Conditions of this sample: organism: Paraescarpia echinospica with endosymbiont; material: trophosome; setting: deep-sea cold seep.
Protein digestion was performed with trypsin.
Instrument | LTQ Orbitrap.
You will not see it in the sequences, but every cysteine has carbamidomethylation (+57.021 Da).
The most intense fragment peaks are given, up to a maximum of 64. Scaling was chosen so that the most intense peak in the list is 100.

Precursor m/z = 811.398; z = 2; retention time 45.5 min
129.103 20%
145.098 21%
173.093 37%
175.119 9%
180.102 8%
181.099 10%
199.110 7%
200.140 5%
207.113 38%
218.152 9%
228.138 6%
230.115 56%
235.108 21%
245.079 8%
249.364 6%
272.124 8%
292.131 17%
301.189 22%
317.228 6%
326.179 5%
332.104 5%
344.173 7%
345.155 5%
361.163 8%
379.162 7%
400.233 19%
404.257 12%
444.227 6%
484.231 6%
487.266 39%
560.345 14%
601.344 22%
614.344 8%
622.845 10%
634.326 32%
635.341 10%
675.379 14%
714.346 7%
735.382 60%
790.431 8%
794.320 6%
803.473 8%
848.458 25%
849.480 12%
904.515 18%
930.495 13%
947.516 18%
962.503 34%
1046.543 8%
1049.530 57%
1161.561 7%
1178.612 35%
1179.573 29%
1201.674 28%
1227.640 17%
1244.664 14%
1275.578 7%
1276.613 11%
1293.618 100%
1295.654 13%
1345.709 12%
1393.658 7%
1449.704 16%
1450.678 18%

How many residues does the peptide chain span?
Number of residues: 16.

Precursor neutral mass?
1620.781 Da = 2 × (m/z − 1.00728).

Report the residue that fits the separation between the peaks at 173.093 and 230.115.
Peak-to-peak difference 57.022; matches glycine (G), residue mass 57.021.

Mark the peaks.
ion	m/z
a2	145.098
b2	173.093
y1	175.119
int FS-CO	207.113
b3	230.115
int FS	235.108
int DE	245.079
int GVD	272.124
int FSG	292.131
y3-NH3	326.179
y4	400.233
y5	487.266
y6	634.326
y7	735.382
y8	848.458
y9	962.503
y10	1049.530
y11-NH3	1161.561
y12-H2O	1275.578
y12	1293.618
y14	1449.704

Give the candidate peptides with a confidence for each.
TAGVDESNLTFSGPAR
Confidence: 99%